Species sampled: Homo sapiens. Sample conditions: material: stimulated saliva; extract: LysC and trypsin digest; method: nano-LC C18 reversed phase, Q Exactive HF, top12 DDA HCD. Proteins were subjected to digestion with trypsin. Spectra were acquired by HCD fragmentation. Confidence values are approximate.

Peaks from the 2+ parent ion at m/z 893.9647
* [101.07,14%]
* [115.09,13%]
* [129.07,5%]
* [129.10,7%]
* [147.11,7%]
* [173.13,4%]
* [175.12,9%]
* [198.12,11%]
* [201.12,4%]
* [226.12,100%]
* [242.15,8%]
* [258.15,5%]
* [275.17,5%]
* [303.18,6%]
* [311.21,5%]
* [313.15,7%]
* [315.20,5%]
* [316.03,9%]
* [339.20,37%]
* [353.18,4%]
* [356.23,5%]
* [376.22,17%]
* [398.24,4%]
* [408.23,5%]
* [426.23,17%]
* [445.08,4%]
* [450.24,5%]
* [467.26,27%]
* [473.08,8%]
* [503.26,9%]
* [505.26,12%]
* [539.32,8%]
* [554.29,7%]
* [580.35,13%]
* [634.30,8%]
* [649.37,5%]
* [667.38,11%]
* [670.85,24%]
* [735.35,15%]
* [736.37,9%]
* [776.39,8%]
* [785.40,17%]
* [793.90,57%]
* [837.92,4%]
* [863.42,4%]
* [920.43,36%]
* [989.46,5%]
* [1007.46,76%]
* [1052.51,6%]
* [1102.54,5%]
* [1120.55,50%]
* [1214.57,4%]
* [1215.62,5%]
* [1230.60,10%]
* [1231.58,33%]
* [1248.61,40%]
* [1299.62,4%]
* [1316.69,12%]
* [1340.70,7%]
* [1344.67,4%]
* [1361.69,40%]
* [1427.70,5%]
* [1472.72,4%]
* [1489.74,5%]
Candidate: ISPQIQLSGQTEQ[Deamidated]TQK [0.99]
Monoisotopic mass: 1785.9109 Da | Mass error: +2.2 ppm | Explained intensity: 81% | Cleavages seen: 14 of 15
Fragment ions: y1 = 147.11, y2 = 275.17, y3 = 376.22, y4 = 505.26, y5 = 634.30, y6 = 735.35, y7 = 863.42, y8 = 920.43, y9 = 1007.46, y10 = 1120.55, y11 = 1248.61, y12 = 1361.69, y13 = 1489.74, y14 2+ = 793.90, b2 = 201.12, b4 = 426.23, b5 = 539.32, b6 = 667.38, y1-H2O = 129.10, y2-NH3 = 258.15, y9-H2O = 989.46, y10-H2O = 1102.54, y11-H2O = 1230.60, y11-NH3 = 1231.58, y12-NH3 = 1344.67, y13-NH3 = 1472.72, y13-H2O 2+ = 736.37, y14-NH3 2+ = 785.40, b4-H2O = 408.23, b6-H2O = 649.37, a2 = 173.13, a4 = 398.24, internal-PQ-CO = 198.12, internal-PQ = 226.12, internal-QI = 242.15, internal-SPQ = 313.15, internal-PQI = 339.20, internal-PQIQ = 467.26, internal-PQIQL = 580.35, imm(Q) = 101.07